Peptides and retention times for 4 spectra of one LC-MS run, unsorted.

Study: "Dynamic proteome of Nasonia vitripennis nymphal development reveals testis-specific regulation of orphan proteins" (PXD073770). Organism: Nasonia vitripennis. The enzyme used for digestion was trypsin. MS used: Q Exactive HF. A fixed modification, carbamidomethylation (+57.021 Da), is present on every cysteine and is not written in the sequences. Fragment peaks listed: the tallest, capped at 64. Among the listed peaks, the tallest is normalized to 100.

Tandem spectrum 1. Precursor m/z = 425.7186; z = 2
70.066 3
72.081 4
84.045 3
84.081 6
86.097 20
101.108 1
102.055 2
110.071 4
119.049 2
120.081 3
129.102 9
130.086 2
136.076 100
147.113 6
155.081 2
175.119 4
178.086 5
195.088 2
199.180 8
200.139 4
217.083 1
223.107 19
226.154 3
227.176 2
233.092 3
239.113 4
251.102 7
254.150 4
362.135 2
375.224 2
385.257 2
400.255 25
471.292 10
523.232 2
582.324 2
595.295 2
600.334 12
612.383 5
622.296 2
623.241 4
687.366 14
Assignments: 136.076 immonium Y | 400.255 y4 | 223.107 a2 | 687.366 y7 | 600.334 y6 | 471.292 y5 | 129.102 y1-H2O | 251.102 b2 | 84.081 immonium K-NH3 | 147.113 y1 | 72.081 immonium V | 254.150 internal PGV | 70.066 immonium P | 84.045 immonium E-H2O | 233.092 b2-H2O | 130.086 y1-NH3 | 102.055 immonium E | 582.324 y6-H2O | 155.081 internal PG | 362.135 b3-H2O | 217.083 internal SE | 101.108 immonium K
Best candidate: YSEAPGVK (prob. 99%)
RT (min): 17.3

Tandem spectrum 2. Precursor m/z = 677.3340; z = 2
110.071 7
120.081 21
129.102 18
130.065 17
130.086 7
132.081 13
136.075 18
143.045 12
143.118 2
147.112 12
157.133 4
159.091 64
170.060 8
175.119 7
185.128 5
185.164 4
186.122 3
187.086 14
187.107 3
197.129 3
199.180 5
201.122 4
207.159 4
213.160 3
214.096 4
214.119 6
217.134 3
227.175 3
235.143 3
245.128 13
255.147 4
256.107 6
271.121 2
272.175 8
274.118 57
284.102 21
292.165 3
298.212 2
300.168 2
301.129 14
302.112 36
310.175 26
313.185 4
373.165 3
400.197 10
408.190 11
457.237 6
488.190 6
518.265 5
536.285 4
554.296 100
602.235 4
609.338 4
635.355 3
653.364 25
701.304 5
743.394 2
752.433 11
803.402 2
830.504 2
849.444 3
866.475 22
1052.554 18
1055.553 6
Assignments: 554.296 y4 | 159.091 immonium W | 274.118 a2 | 302.112 b2 | 310.175 y2 | 653.364 y5 | 866.475 y7 | 284.102 b2-H2O | 120.081 immonium F | 136.075 immonium Y | 129.102 y1-H2O | 1052.554 y8 | 301.129 internal WN | 245.128 internal PF | 147.112 y1 | 408.190 internal PFY | 752.433 y6 | 400.197 internal WNV | 130.086 y1-NH3 | 488.190 b3 | 214.119 internal NV | 518.265 y8-NH3++ | 701.304 b5 | 313.185 internal NVV | 602.235 b4 | 536.285 y4-H2O | 217.134 internal PF-CO | 292.165 y2-H2O | 197.129 internal VP | 849.444 y7-NH3 | 186.122 internal NV-CO | 373.165 internal WW
Best candidate: DWWNVVPFYK (prob. 99%)
RT (min): 87.3

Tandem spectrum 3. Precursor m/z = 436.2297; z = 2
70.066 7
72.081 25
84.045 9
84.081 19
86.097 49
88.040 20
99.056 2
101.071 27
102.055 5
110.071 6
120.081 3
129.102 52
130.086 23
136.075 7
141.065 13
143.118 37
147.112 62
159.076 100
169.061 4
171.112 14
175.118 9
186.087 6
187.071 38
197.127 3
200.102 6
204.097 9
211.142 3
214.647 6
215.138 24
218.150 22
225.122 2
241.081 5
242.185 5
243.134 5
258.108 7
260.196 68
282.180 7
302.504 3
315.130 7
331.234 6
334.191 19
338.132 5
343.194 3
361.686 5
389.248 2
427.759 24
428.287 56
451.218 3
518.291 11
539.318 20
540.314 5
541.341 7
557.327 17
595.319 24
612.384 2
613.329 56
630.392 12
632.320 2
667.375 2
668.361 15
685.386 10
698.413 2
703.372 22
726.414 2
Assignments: 159.076 a2 | 147.112 y1 | 428.287 y4 | 129.102 y1-H2O | 86.097 immonium L/I | 187.071 b2 | 101.071 immonium Q | 130.086 y1-NH3 | 218.150 y2 | 88.040 a1 | 539.318 y5-H2O | 334.191 y6-H2O++ | 84.081 immonium K-NH3 | 557.327 y5 | 668.361 y6-NH3 | 685.386 y6 | 84.045 immonium E-H2O | 315.130 b3 | 258.108 internal QE | 282.180 internal PLA | 70.066 immonium P | 214.647 y4++ | 200.102 internal AQ | 331.234 y3 | 102.055 immonium E | 169.061 b2-H2O | 343.194 y6++ | 211.142 internal PL | 667.375 y6-H2O
Best candidate: DAQEPLAK (prob. 99%)
RT (min): 18.4

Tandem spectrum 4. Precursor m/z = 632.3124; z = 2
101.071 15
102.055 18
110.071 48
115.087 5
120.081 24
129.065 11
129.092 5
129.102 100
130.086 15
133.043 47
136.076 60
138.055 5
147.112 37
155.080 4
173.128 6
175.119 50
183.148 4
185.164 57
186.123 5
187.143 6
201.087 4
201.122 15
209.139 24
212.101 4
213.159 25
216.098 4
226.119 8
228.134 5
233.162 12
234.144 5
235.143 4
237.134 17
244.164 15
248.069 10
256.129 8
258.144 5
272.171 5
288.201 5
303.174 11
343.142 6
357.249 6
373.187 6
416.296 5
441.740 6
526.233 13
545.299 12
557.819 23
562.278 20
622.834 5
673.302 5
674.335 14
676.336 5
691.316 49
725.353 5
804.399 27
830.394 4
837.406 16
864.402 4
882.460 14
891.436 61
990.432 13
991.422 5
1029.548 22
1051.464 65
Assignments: 1051.464 y8 | 891.436 y7 | 185.164 a2 | 175.119 y1 | 691.316 y5 | 133.043 immonium C(cam) | 804.399 y6 | 213.159 b2 | 562.278 y4 | 102.055 immonium E | 101.071 immonium Q | 526.233 y8++ | 303.174 y2 | 373.187 b3 | 673.302 y5-H2O
Best candidate: VLCSIECVQR (prob. 99%)
RT (min): 39.6